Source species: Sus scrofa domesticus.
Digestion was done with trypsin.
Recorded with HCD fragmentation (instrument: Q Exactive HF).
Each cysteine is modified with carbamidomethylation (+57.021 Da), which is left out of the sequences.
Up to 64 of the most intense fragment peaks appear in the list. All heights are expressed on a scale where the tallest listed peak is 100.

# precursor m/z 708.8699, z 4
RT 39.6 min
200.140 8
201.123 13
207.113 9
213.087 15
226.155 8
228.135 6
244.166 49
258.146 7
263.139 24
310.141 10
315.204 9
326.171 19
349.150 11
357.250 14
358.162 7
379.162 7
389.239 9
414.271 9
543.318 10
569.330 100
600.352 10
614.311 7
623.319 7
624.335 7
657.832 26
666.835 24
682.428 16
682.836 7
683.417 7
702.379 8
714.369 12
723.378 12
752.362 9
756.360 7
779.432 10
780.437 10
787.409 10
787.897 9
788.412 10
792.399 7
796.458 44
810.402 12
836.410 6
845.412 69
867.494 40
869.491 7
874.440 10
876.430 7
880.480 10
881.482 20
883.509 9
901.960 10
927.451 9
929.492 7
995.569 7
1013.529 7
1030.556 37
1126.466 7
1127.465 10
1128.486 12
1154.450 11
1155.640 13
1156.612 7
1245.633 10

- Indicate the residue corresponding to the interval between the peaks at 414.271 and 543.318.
  The gap amounts to 129.047; the matching residue is glutamate (E) at residue mass 129.043.

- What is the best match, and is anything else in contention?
  SVKVEKEETSGASIEDIYANIPDLPK (99%)

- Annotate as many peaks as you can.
  200.14: internal-NI-CO, 201.12: internal-SI, 213.09: internal-PD, 226.16: y(2)-H2O, 228.14: internal-NI, 244.17: y(2), 258.15: internal-EK, 315.20: b(3), 326.17: internal-IPD, 349.15: internal-YAN, 357.25: y(3), 358.16: internal-IED, 414.27: b(4), 543.32: b(5), 569.33: y(5), 614.31: b(12)-H2O^2, 623.32: b(12)^2, 657.83: b(13)-H2O^2, 666.84: b(13)^2, 714.37: b(14)-H2O^2, 723.38: b(14)^2, 779.43: y(7)-NH3, 787.90: b(15)^2, 796.46: y(7), 836.41: b(16)-H2O^2, 845.41: b(16)^2, 867.49: y(8), 901.96: b(17)^2, 929.49: b(8), 1245.63: b(12)

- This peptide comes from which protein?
  Palmdelphin (PALMD, Q2MJV9), residues 123 to 148 (not unique: other genes encoding it, 34).

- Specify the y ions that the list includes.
  y2, y3, y5, y7 and y8.